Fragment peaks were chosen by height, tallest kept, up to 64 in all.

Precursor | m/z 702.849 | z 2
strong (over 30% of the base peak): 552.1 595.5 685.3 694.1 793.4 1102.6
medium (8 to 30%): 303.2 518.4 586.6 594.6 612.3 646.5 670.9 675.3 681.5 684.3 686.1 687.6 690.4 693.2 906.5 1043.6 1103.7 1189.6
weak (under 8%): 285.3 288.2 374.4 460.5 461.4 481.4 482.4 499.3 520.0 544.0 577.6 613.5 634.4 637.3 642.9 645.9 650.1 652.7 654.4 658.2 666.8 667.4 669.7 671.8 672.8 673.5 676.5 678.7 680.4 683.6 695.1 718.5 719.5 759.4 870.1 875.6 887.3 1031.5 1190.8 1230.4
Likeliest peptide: TNSPVIM(ox)QGSAGAR (99%)
Mods: oxidation on M7
Formula: C56H97N19O21S
Matched intensity: 61%
Bonds covered: 7 of 13
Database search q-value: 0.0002
Measured neutral mass: 1403.683 Da
Residues the ladder does not order: T1-N2, P4-V5, G9-S10, A11-R14
Peak annotations: 374.4 y(4); 518.4 y(6); 646.5 y(7); 793.4 y(8); 906.5 y(9); 1102.6 y(11); 552.1 y(11)(2+); 1189.6 y(12); 595.5 y(12)(2+); 499.3 b(5); 612.3 b(6); 759.4 b(7); 1031.5 b(10); 586.6 y(12)-H2O(2+); 481.4 b(5)-H2O; 482.4 b(5)-NH3; 303.2 b(3) or y(3); 694.1 prec-H2O(2+); 613.5 b(6)+i; 1103.7 y(11)+i

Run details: The study's record names Bathymodiolus thermophilus and Bathymodiolus azoricus. Sample details: material: gill tissue. The digestion used trypsin. Fragment m/z values are accurate only to about 0.5.